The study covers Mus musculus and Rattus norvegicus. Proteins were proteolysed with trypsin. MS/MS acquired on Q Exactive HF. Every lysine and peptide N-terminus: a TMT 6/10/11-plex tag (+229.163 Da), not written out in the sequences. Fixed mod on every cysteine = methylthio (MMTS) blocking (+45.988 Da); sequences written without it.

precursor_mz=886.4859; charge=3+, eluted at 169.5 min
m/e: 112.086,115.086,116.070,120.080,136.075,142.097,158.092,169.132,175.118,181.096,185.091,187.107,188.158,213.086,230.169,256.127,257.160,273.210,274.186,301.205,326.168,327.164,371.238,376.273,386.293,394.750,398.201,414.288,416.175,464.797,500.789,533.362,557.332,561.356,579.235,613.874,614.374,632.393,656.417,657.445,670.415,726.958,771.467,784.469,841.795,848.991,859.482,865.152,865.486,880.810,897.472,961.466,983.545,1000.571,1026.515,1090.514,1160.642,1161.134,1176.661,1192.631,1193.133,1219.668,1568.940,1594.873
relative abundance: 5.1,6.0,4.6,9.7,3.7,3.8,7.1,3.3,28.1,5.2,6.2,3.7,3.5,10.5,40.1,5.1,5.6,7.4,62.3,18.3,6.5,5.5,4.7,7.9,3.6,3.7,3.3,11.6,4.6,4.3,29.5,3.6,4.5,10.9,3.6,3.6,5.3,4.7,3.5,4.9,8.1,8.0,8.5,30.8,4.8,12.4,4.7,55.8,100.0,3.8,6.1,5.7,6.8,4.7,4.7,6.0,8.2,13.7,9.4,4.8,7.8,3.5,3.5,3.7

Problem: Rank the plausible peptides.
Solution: ALFARPDLLLLDEPTNM(ox)LDVR, probability 99%

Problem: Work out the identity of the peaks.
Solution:
112.086  imm R-NH3
120.080  imm F
158.092  y1-NH3
175.118  y1
185.091  PD-CO internal
213.086  PD internal
230.169  intact tag
257.160  y2-NH3
273.210  a1
274.186  y2
301.205  b1
326.168  PDL internal
386.293  a2
394.750  b5++
414.288  b2
500.789  b7++
533.362  a3
557.332  b8++
561.356  b3
613.874  b9++
614.374  b9++ isotope
632.393  b4
670.415  b10++
726.958  b11++
771.467  b5-NH3
784.469  b12++
848.991  b13++
865.152  precursor-CH4SO+++
865.486  precursor-CH4SO+++ isotope
880.810  precursor-NH3+++
897.472  y8-CH4SO
961.466  y8
983.545  b7-NH3
1000.571  b7
1026.515  y9-CH4SO
1090.514  y9
1192.631  b19++
1193.133  b19++ isotope